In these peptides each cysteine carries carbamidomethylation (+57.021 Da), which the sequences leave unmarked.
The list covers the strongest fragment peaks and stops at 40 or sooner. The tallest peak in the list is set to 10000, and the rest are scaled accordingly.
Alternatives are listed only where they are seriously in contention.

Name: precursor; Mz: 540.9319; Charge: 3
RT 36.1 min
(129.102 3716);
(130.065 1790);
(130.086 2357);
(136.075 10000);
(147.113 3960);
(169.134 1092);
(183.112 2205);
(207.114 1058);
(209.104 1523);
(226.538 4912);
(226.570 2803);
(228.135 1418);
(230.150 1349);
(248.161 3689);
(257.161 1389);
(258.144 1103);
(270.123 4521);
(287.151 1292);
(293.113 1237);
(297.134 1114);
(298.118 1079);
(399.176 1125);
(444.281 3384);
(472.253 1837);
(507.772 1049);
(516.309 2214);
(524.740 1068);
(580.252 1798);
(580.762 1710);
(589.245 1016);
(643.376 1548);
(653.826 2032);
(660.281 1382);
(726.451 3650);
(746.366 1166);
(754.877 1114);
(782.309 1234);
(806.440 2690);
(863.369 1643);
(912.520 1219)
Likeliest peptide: QWYEAHYAQPVTK 0.99
PTMs: none; Formula: C76H105N19O21; Theoretical neutral mass: 1619.7732 Da; Matched intensity: 57%; Cleavages seen: 8 of 12; Stretches of unproven order: Q1-W2, Y3-E4, A8-Q9, P10-V11
Identified fragments: [(129.102, "y1-H2O"), (130.086, "y1-NH3"), (136.075, "Y immonium"), (147.113, "y1"), (209.104, "int AH"), (230.150, "y2-H2O"), (248.161, "y2"), (287.151, "a2"), (293.113, "int YE"), (297.134, "b2-H2O"), (298.118, "b2-NH3"), (399.176, "b6-H2O(2+)"), (444.281, "y4"), (472.253, "y8(2+)"), (507.772, "y9(2+)"), (580.252, "b9-H2O(2+)"), (589.245, "b4-H2O"), (643.376, "y6"), (653.826, "y11(2+)"), (660.281, "b5-H2O"), (806.440, "y7")]

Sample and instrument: The analysed material came from Fomitopsis pinicola. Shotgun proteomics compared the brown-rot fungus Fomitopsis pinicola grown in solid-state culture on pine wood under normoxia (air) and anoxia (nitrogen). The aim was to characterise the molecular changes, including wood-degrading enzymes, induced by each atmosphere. Enzymatic digestion was performed using trypsin. The experiment used Orbitrap Exploris 480 as its mass spectrometer.